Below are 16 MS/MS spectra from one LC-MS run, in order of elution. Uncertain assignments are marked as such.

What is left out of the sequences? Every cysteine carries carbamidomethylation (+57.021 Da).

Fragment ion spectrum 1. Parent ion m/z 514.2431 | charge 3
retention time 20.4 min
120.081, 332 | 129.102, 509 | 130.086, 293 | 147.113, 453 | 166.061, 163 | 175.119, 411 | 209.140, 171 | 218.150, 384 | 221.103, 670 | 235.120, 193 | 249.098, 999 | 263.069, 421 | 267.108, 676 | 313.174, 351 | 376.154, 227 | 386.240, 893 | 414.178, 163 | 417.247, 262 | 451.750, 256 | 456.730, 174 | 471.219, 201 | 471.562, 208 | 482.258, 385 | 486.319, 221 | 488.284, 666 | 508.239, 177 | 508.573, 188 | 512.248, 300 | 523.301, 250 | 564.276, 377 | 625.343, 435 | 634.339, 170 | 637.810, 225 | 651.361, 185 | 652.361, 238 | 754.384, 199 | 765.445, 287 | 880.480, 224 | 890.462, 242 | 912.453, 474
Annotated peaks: no ion series assigned
Best candidate: no reliable match

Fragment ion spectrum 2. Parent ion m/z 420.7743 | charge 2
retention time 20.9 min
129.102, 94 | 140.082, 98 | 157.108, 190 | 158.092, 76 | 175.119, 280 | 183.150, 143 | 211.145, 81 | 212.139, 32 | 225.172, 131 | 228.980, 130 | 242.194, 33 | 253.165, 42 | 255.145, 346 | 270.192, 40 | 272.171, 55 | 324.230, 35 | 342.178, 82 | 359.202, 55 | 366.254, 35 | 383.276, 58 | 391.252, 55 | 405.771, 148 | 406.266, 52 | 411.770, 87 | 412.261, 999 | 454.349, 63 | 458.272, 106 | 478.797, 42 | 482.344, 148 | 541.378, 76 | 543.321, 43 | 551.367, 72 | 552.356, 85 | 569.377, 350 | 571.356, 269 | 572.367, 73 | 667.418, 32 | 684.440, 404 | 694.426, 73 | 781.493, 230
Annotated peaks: no ion series assigned
Best candidate: no peptide assigned

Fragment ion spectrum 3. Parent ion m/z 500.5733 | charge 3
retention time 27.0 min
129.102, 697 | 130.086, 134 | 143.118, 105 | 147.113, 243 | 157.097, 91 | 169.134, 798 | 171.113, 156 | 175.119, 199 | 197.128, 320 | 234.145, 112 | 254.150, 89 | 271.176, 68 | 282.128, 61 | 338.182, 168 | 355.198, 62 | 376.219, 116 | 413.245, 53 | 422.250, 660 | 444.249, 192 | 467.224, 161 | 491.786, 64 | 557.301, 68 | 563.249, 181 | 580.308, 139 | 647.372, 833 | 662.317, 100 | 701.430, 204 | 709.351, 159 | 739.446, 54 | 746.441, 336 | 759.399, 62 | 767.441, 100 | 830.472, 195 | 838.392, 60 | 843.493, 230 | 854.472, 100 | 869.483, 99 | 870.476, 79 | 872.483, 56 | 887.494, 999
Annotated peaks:
* 175.119 = y1 +R
* 338.182 = y2 +Y
* 467.224 = y3 +E
* 580.308 = y4 +I
* 709.351 = y5 +E
* 838.392 = y6 +E
* 563.249 = b5
* 282.128 = b5(2+)
* 662.317 = b6 +V
Best candidate: SM[Oxidation]K[Methyl]ADVEEIEYR (prob. 25%) / SM[Oxidation]KAD[Methyl]VEEIEYR (prob. 15%)

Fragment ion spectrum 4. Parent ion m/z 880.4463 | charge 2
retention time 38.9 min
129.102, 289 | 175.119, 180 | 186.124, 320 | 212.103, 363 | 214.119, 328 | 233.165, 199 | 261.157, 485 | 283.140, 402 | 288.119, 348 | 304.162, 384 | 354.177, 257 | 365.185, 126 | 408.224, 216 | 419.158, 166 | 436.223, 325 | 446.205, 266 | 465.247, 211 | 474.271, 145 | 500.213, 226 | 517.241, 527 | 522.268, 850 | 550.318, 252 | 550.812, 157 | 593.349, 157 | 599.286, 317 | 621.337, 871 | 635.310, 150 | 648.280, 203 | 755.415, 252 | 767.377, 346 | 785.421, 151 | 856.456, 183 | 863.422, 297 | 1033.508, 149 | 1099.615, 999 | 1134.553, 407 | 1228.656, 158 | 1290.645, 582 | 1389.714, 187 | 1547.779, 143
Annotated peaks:
* 1290.645 = y10
* 129.102 = y1-H2O
* 408.224 = b7-NH3(2+)
* 465.247 = b8-H2O(2+)
Best candidate: EALRKAYDEFQYVK (prob. 20%) / KEVVEGLLVCP[Oxidation]ACNR (prob. 20%)

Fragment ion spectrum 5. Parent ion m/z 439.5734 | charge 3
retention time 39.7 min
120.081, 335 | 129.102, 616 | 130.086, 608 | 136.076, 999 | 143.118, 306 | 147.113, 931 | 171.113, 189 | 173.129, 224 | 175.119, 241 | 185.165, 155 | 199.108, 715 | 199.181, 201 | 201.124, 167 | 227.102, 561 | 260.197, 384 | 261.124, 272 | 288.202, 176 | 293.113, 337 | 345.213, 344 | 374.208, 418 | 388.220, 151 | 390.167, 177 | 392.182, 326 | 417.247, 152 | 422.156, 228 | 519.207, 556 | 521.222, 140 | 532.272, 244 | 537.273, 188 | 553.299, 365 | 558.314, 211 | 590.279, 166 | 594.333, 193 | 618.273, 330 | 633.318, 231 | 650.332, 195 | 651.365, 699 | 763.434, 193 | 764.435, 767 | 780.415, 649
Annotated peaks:
* 175.119 = y1 +R
* 288.202 = y2 +I
* 417.247 = y3 +E
* 532.272 = y4 +D
* 633.318 = y5 +T
* 594.333 = y10(2+)
* 553.299 = b5-H2O
Best candidate: EGLK[Methyl]EITDEIR (prob. 30%) / EGLKE[Methyl]ITDEIR (prob. 10%)

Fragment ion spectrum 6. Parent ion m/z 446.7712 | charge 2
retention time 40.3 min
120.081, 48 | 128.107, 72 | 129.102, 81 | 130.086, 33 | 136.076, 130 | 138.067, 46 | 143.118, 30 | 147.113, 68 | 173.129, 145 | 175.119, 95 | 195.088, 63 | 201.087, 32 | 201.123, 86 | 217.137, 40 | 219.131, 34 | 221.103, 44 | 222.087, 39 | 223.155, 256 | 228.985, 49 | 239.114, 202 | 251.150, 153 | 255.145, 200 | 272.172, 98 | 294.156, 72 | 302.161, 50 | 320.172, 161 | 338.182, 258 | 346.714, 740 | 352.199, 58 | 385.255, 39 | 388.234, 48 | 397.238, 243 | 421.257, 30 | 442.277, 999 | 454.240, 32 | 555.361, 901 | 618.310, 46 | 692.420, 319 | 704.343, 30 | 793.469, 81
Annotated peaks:
* 175.119 = y1 +R
* 272.172 = y2 +P
* 385.255 = y3 +L
* 442.277 = y4 +G
* 555.361 = y5 +I
* 692.420 = y6 +H
* 346.714 = y6(2+)
* 793.469 = y7 +T
* 397.238 = y7(2+)
* 201.123 = b2 +VT
* 338.182 = b3 +H
* 255.145 = y2-NH3
* 388.234 = y7-H2O(2+)
* 320.172 = b3-H2O
* 173.129 = a2
* 221.103 = int TH-H2O
* 223.155 = int HI-CO
* 239.114 = int TH
* 251.150 = int HI
* 352.199 = int THI
* 421.257 = int HIGL
Best candidate: VTHIGLPR (prob. 99%)
Calculated mass: 891.5290 Da; Precursor error: -1.3 ppm; Explained intensity: 84%; Bond coverage: 7 of 7; Cleavage: one end was not made by the enzyme

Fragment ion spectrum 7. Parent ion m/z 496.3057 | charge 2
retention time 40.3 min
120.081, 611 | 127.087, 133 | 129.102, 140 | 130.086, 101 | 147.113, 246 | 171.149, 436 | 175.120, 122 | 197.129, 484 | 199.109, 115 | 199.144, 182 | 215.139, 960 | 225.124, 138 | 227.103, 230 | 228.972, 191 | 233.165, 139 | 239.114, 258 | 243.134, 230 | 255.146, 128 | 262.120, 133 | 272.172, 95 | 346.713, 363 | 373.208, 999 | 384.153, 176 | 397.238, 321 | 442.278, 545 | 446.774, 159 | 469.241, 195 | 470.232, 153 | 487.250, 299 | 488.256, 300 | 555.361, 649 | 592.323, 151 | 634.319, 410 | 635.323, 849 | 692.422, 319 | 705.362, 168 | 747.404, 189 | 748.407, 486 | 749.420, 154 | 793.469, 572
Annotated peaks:
* 175.120 = y1 +R
* 272.172 = y2 +P
* 442.278 = y4 +GL
* 555.361 = y5 +I
* 692.422 = y6 +H
* 346.713 = y6(2+)
* 793.469 = y7 +T
* 397.238 = y7(2+)
* 446.774 = y8(2+) +V
* 199.144 = b2 +VV
* 255.146 = y2-NH3
* 171.149 = a2
Best candidate: VVTHIGLPR (prob. 99%)
Calculated mass: 990.5974 Da; Precursor error: -0.6 ppm; Explained intensity: 31%; Bond coverage: 7 of 8; Cleavage: one end was not made by the enzyme

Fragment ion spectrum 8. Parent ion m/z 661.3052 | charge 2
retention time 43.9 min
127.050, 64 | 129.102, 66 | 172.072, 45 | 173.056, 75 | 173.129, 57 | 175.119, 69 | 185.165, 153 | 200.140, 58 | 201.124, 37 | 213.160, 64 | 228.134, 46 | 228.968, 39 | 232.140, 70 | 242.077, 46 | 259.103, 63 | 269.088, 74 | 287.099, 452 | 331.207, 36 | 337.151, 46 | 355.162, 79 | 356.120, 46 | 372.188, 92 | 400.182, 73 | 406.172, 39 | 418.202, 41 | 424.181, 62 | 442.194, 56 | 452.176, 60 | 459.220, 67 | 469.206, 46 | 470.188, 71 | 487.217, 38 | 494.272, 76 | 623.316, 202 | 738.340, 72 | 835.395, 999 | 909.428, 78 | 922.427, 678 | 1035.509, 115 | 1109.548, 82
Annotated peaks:
* 175.119 = y1 +R
* 232.140 = y2 +G
* 331.207 = y3 +V
* 494.272 = y4 +Y
* 623.316 = y5 +E
* 738.340 = y6 +D
* 835.395 = y7 +P
* 418.202 = y7(2+)
* 922.427 = y8 +S
* 1035.509 = y9 +L
* 173.056 = b2 +N[Deamidated]G
* 287.099 = b3 +N
* 400.182 = b4 +L
* 487.217 = b5 +S
* 269.088 = b3-H2O
* 469.206 = b5-H2O
* 470.188 = b5-NH3
* 259.103 = a3
* 372.188 = a4
* 459.220 = a5
* 172.072 = int GN
* 173.129 = int LS-CO
* 200.140 = int NL-CO
* 201.124 = int LS
* 228.134 = int NL
Best candidate: N[Deamidated]GNLSPDEYVGR (prob. 80%) / NGN[Deamidated]LSPDEYVGR (prob. 20%)

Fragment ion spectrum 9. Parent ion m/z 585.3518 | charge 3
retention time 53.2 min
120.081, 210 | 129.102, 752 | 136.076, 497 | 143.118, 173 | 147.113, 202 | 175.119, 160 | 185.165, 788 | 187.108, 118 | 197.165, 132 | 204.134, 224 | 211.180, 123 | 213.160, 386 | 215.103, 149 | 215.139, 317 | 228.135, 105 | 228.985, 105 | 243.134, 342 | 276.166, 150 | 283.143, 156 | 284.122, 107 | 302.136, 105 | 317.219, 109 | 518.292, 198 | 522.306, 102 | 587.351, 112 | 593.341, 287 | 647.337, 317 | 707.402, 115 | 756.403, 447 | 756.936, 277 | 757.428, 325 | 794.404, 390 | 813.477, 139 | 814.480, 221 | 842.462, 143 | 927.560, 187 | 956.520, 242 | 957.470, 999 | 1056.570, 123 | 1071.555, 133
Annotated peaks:
* 147.113 = y1 +K
* 204.134 = y2 +G
* 317.219 = y3 +I
* 593.341 = y11(2+)
* 707.402 = y13(2+) +ID
* 756.936 = y14(2+) +V
* 813.477 = y15(2+) +I
* 129.102 = y1-H2O
* 187.108 = y2-NH3
Best candidate: KIVIDE[Methyl]VAK[Methyl]GLNEIGK (prob. 10%) / KIVIDEVAK[Methyl]GLNE[Methyl]IGK (prob. 10%) / KIVID[Methyl]EVAK[Methyl]GLNEIGK (prob. 5%)

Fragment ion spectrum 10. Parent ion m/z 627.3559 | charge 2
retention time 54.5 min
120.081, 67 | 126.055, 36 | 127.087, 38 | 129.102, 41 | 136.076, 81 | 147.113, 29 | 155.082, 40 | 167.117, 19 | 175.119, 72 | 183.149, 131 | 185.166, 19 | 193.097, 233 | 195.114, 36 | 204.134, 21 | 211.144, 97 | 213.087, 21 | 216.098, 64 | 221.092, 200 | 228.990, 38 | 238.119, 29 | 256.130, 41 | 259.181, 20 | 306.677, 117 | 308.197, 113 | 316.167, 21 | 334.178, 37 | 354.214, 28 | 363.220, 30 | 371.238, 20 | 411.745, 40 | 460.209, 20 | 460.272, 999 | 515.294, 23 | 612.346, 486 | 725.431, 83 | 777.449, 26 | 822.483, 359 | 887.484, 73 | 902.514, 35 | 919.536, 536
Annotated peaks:
* 175.119 = y1 +R
* 371.238 = y3 +PV
* 515.294 = y5 +GS
* 612.346 = y6 +P
* 306.677 = y6(2+)
* 725.431 = y7 +L
* 363.220 = y7(2+)
* 822.483 = y8 +P
* 411.745 = y8(2+)
* 919.536 = y9 +P
* 460.272 = y9(2+)
* 221.092 = b2 +GY
* 334.178 = b3 +L
* 354.214 = y3-NH3
* 902.514 = y9-NH3
* 316.167 = b3-H2O
* 193.097 = a2
* 127.087 = int PG-CO
* 155.082 = int PG
* 167.117 = int PP-CO
* 183.149 = int LP-CO
* 195.114 = int PP
* 211.144 = int LP
* 308.197 = int LPP
* 136.076 = Imm-Y
Best candidate: GYLPPLPGSPVR isolated at M+1 (prob. 99%)
Calculated mass: 1251.6976 Da; Explained intensity: 88%; Bond coverage: 8 of 11

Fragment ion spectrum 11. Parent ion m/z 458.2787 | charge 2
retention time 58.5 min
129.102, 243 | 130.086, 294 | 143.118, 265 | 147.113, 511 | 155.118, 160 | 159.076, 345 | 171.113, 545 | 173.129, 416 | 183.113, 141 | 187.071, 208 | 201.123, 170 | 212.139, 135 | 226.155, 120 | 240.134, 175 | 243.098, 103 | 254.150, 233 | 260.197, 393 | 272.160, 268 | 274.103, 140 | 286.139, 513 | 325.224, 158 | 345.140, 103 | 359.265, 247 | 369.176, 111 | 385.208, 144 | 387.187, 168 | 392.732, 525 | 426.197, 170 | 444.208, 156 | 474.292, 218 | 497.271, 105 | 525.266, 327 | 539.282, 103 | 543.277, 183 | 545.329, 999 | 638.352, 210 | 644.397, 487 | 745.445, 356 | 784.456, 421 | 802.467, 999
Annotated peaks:
* 147.113 = y1 +K
* 260.197 = y2 +I
* 359.265 = y3 +V
* 474.292 = y4 +D
* 545.329 = y5 +A
* 644.397 = y6 +V
* 745.445 = y7 +T
* 802.467 = y8 +G
* 171.113 = b2 +LG
* 272.160 = b3 +T
* 129.102 = y1-H2O
* 130.086 = y1-NH3
* 784.456 = y8-H2O
* 392.732 = y8-H2O(2+)
* 254.150 = b3-H2O
* 539.282 = b6-H2O
* 638.352 = b7-H2O
* 143.118 = a2
* 159.076 = int GT
* 173.129 = int TV-CO
* 183.113 = int TV-H2O
* 187.071 = int AD
* 201.123 = int TV
* 286.139 = int VAD
* 385.208 = int VADV
* 387.187 = int TVAD
Best candidate: LGTVADVIK (prob. 99%)
Calculated mass: 914.5437 Da; Precursor error: -0.9 ppm; Explained intensity: 81%; Bond coverage: 8 of 8; Cleavage: one end was not made by the enzyme

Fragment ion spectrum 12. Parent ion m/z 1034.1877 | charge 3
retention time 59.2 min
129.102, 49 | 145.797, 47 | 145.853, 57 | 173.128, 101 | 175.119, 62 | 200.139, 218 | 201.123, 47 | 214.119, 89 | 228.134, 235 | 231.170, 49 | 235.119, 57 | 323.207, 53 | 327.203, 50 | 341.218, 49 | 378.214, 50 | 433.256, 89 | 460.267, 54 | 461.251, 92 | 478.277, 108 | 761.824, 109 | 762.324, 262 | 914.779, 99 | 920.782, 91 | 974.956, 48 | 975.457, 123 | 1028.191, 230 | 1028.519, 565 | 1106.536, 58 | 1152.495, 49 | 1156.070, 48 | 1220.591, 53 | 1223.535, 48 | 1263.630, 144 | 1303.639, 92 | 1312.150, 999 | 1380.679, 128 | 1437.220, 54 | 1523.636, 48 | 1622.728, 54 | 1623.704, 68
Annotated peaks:
* 175.119 = y1 +R
* 1106.536 = y18(2+)
* 1156.070 = y19(2+) +V
* 1263.630 = y21(2+) +SQ
* 1312.150 = y22(2+) +P
* 1380.679 = y23(2+) +H
* 920.782 = y23(3+)
* 1437.220 = y24(2+) +I
* 228.134 = b2 +QV
* 341.218 = b3 +I
* 478.277 = b4 +H
* 1303.639 = y22-NH3(2+)
* 323.207 = b3-H2O
* 460.267 = b4-H2O
* 461.251 = b4-NH3
* 200.139 = a2
* 1028.191 = prec-H2O(3+)
* 1028.519 = prec-NH3(3+)
* 235.119 = int HP
Best candidate: QVIHPSQVEIANSVFS[Formyl]PSKEELEWYR (prob. 10%) / QVIHPSQVEIANSVFSPS[Formyl]KEELEWYR (prob. 10%) / QVIHPSQVEIANS[Formyl]VFSPSKEELEWYR (prob. 10%)

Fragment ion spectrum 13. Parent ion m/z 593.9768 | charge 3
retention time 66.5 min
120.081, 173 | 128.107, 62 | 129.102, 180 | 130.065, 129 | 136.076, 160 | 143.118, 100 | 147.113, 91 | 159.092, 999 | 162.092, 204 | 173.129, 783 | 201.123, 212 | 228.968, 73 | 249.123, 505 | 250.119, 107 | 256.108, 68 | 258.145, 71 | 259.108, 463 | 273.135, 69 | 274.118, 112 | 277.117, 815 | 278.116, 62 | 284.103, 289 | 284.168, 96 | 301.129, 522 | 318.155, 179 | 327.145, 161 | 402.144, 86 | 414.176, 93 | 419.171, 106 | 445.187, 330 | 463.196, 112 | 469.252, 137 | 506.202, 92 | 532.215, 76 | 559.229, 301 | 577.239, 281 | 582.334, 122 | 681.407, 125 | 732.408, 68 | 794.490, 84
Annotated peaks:
* 147.113 = y1 +K
* 284.168 = y2 +H
* 469.252 = y4 +GQ
* 582.334 = y5 +I
* 681.407 = y6 +V
* 794.490 = y7 +L
* 201.123 = b2 +TV
* 258.145 = b3 +G
* 129.102 = y1-H2O
* 173.129 = a2
* 159.092 = Imm-W
Best candidate: TVGAGPW[Oxidation]DWLVIGQHK (prob. 35%) / TVGAGPWDW[Oxidation]LVIGQHK (prob. 35%)

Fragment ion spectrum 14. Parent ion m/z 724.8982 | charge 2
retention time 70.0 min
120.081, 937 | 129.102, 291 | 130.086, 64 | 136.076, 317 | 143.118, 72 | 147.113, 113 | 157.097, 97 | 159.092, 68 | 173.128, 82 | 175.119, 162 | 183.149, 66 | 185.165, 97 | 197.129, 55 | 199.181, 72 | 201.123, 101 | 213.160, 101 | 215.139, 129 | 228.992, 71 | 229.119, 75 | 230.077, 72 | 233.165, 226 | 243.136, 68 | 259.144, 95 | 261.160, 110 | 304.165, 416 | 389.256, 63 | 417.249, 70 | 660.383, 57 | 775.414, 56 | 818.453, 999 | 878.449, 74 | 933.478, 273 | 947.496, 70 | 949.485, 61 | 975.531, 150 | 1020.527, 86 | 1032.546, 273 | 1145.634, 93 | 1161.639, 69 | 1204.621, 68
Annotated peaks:
* 818.453 = y7
* 933.478 = y8 +D
* 1032.546 = y9 +V
* 1145.634 = y10 +I
* 157.097 = b2 +GV
* 304.165 = b3 +F
* 417.249 = b4 +I
* 129.102 = a2
* 389.256 = a4
* 185.165 = int IV-CO
* 197.129 = int TI-H2O
* 213.160 = int IV
* 215.139 = int TI
* 233.165 = int FI-CO
* 261.160 = int FI
* 120.081 = Imm-F
Best candidate: GVFIVDPQGTIRF (prob. 90%)
Calculated mass: 1447.7823 Da; Precursor error: -0.3 ppm; Explained intensity: 66%; Bond coverage: 5 of 12; Cleavage: one end was not made by the enzyme

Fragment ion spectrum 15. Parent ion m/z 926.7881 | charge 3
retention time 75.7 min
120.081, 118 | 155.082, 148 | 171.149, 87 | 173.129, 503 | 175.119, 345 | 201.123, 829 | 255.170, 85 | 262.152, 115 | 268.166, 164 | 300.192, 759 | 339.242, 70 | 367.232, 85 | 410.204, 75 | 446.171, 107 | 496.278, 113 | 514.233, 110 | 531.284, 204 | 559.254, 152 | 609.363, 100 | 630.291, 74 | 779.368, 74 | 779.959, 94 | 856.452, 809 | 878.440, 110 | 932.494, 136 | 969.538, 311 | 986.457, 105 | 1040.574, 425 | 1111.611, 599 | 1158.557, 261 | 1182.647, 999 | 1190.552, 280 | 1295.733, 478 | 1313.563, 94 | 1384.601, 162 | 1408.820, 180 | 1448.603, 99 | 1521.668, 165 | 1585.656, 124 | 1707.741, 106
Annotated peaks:
* 175.119 = y1 +R
* 986.457 = y8
* 201.123 = b2 +SI
* 300.192 = b3 +V
* 173.129 = a2
* 268.166 = int IPG
* 367.232 = int VIPG
* 496.278 = int PGLVE
* 609.363 = int PGLVEL
Best candidate: SIVIPGLVELWHAMEDYTTMSLDR isolated at M+2 (prob. 30%)

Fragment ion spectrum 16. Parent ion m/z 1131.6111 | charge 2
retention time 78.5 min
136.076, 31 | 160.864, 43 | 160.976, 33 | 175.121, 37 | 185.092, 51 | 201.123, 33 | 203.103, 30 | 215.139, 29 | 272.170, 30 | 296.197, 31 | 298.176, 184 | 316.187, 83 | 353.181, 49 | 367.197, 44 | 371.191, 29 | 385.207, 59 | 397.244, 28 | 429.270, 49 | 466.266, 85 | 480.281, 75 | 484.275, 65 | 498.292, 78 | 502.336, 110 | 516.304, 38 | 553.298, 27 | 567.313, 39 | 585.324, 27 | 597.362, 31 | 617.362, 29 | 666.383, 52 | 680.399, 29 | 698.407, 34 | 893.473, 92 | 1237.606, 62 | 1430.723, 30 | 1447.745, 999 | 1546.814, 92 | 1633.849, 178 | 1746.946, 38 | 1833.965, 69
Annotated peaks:
* 502.336 = y4
* 617.362 = y5 +D
* 893.473 = y7 +FE
* 1237.606 = y10 +TQD
* 1447.745 = y12 +PI
* 1546.814 = y13 +V
* 1633.849 = y14 +S
* 1746.946 = y15 +L
* 1833.965 = y16 +S
* 203.103 = b2 +TT
* 316.187 = b3 +L
* 429.270 = b4 +I
* 516.304 = b5 +S
* 1430.723 = y12-NH3
* 185.092 = b2-H2O
* 298.176 = b3-H2O
* 498.292 = b5-H2O
* 698.407 = b7-H2O
* 201.123 = int IS
* 215.139 = int TL
Best candidate: TTLISLSVPITQDFEDLIT[Formyl]K (prob. 85%)
Calculated mass: 2261.2042 Da; Precursor error: +1.5 ppm; Explained intensity: 73%; Bond coverage: 11 of 19

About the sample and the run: Sample details: organism: Metallosphaera javensis; material: whole cells; treatment: none (host monoculture). Digestion: trypsin. Instrument and fragmentation method: Orbitrap Exploris 480, HCD.